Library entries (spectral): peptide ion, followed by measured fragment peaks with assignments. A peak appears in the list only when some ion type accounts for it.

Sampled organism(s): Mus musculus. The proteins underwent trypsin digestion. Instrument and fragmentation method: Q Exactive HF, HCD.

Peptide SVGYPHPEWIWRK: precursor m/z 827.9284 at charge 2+
110.0716 8 Imm-H
129.1024 10 y1-H2O
130.0863 6 y1-NH3
136.0758 19 Imm-Y
147.1129 10 y1
159.1129 15 a2
187.1078 16 b2
207.1238 15 internal-PH-CO
235.1192 42 internal-PH
244.1293 31 b3
379.1982 21 a4
407.1929 5 b4
489.2968 4 y3
507.7798 4 y7^2
576.3105 9 y8^2
602.3814 4 y4
613.3105 9 a6
623.2970 4 b6-H2O
624.8368 42 y9^2
641.3049 16 b6
706.3674 5 y10^2
734.8791 19 y11^2
754.8798 5 b12^2
784.4176 3 y12^2
788.4575 10 y5
997.5244 4 y7-NH3
1014.5531 100 y7
1151.6118 14 y8
1248.6664 62 y9
1468.7502 5 y11
P(correct): 99%